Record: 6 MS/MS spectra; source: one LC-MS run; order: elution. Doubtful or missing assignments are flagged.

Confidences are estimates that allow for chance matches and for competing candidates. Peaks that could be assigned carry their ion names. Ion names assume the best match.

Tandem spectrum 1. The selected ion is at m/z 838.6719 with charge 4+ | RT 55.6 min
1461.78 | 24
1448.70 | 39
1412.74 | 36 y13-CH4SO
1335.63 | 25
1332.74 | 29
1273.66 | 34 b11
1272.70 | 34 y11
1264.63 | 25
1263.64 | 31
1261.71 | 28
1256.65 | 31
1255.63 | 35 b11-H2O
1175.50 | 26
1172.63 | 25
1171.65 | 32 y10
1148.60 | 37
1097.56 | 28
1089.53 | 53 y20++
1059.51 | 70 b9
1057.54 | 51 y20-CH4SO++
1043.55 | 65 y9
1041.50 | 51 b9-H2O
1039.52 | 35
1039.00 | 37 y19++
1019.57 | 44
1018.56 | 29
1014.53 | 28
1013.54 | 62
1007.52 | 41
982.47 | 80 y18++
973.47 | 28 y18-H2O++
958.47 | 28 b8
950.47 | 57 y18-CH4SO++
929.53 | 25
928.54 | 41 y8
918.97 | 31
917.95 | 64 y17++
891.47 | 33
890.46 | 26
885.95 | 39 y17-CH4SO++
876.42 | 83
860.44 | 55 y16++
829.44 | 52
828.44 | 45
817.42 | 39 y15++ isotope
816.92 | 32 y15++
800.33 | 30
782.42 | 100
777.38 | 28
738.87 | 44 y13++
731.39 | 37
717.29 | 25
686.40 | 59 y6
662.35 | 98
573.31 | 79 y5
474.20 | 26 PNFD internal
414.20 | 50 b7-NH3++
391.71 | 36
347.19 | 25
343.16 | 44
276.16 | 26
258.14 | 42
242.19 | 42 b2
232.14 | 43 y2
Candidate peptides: {"IKPNFDENTITIEDSGVGM[Oxidation]TKDELINNLGR at M+2": "99%"}
Mods: oxidation on M19
Bonds covered: 17 of 29
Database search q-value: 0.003
Order not fixed by the main ion series: I1-K2, P3-N8, G16-V17, G18-M19, E23-L24, N26-L28, G29-R30

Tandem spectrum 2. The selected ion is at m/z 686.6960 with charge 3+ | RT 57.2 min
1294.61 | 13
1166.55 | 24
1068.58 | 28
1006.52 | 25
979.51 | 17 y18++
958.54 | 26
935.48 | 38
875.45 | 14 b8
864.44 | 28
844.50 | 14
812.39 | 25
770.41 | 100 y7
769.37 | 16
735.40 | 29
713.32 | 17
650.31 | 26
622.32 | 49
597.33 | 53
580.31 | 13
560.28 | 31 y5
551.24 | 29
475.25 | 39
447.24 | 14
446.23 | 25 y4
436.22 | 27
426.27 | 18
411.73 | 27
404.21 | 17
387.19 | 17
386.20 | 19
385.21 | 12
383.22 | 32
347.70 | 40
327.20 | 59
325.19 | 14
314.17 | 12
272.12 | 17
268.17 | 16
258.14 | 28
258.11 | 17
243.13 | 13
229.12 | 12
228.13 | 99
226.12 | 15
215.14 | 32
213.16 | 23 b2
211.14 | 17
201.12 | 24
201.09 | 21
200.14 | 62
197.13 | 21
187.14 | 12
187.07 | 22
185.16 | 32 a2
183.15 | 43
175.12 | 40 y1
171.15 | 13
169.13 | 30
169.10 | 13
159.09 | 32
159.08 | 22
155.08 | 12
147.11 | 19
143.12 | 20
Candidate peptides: {"VLAEAYLDINGQPINPSSR at M+1": "90%"}
Mods: none
Bonds covered: 7 of 18
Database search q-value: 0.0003
Order not fixed by the main ion series: A3-D8, I9-Q12, P13-I14, P16-S18

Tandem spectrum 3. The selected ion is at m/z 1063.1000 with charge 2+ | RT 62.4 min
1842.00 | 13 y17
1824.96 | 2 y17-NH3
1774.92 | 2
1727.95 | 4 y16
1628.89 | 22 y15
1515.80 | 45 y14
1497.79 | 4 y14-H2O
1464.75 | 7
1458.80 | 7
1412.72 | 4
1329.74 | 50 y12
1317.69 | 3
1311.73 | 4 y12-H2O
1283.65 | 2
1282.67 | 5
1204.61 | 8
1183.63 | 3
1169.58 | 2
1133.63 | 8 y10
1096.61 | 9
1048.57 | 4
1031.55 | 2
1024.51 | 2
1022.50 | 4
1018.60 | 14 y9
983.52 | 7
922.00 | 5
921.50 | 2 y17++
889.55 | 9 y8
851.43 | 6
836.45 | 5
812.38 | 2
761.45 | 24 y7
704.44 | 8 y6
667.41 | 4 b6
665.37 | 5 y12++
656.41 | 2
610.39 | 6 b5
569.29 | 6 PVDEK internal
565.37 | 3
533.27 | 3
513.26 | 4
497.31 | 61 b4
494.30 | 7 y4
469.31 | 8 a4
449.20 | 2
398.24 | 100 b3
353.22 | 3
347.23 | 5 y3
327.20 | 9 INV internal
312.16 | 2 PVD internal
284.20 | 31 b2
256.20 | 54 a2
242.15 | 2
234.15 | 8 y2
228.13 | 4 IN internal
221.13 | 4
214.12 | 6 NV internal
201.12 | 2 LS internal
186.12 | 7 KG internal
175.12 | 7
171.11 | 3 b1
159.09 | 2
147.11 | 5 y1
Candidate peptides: {"[Carbamidomethyl]-IINVIGEPVDEKGPIFLSK": "90%"}
Mods: carbamidomethylation on the N-terminus
Bonds covered: 16 of 18
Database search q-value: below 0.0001
Order not fixed by the main ion series: P8-V9, P14-I15

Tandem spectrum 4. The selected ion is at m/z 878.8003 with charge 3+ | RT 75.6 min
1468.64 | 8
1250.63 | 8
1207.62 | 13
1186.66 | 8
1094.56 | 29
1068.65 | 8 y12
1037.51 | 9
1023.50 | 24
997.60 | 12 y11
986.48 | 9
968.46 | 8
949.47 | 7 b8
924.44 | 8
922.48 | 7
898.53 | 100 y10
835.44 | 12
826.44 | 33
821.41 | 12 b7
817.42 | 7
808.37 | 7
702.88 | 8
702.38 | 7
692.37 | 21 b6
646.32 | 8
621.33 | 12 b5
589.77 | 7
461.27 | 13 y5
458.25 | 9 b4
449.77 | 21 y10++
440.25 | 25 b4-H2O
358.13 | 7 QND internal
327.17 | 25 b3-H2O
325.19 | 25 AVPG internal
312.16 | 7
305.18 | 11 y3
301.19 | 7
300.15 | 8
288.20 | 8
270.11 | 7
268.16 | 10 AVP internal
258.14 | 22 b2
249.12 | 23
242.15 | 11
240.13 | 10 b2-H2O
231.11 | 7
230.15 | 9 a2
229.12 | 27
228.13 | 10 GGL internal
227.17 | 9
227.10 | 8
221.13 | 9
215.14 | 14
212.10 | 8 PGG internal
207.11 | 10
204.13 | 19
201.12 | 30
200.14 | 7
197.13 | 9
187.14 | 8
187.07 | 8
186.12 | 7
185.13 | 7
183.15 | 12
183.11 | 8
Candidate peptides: {"[Carbamidomethyl]-ISSLYAEQNDLQFAVPGGLIGVGTK": "40%"}

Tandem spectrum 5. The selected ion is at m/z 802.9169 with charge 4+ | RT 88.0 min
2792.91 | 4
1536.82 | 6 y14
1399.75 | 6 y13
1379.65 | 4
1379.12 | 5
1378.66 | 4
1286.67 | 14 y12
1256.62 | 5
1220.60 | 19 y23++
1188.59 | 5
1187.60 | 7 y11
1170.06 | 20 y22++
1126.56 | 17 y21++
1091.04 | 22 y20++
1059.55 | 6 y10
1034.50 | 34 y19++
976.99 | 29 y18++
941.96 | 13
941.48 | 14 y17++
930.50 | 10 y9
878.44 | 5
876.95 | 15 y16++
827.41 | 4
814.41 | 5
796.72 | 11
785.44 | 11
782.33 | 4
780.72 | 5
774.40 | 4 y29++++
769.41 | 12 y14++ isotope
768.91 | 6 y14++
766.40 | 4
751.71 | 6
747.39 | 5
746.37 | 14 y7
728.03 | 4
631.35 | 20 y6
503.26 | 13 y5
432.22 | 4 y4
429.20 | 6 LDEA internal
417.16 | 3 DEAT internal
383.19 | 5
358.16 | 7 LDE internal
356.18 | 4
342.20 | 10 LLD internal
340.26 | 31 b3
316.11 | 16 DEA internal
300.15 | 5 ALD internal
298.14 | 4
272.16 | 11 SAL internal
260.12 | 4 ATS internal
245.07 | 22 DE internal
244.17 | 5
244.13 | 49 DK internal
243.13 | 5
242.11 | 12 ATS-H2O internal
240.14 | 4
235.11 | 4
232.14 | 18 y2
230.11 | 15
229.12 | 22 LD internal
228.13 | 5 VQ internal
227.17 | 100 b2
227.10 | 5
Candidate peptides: {"ILLLDEATSALDAESEHLVQEAIDKAAEGR at M+1": "99%"}
Mods: none
Bonds covered: 22 of 29
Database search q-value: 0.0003
Order not fixed by the main ion series: L4-A7, S15-E16, A22-I23, A27-E28, G29-R30

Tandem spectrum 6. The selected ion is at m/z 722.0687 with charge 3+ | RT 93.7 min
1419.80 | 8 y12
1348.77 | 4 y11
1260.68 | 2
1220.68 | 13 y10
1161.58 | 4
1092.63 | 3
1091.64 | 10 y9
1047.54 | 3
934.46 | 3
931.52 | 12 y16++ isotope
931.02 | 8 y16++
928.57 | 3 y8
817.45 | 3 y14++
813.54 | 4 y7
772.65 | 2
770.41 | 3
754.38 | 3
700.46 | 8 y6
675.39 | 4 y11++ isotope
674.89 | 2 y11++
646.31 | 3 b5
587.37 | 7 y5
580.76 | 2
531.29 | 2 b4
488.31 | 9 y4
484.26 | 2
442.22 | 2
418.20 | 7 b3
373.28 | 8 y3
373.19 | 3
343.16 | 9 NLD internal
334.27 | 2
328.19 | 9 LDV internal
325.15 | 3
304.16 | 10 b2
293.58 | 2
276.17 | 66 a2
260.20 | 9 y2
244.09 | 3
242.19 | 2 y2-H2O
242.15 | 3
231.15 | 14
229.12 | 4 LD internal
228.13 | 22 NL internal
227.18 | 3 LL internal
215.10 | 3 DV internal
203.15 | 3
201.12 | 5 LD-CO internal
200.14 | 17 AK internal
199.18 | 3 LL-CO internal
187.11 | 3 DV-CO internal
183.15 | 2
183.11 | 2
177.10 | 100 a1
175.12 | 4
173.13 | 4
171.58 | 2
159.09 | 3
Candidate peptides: {"[Carbamidomethyl]-FVNLDVAKEYDLLVDLIK": "70%"}

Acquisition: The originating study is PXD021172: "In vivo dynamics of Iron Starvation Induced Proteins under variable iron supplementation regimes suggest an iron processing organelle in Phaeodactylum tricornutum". Organism(s): Phaeodactylum tricornutum. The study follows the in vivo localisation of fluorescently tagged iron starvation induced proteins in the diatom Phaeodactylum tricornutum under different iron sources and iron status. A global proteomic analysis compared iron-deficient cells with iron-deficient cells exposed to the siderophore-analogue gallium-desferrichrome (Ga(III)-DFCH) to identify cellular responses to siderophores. Conditions of this sample: material: cells. Cleavage enzyme: trypsin. Measured on Q Exactive Plus.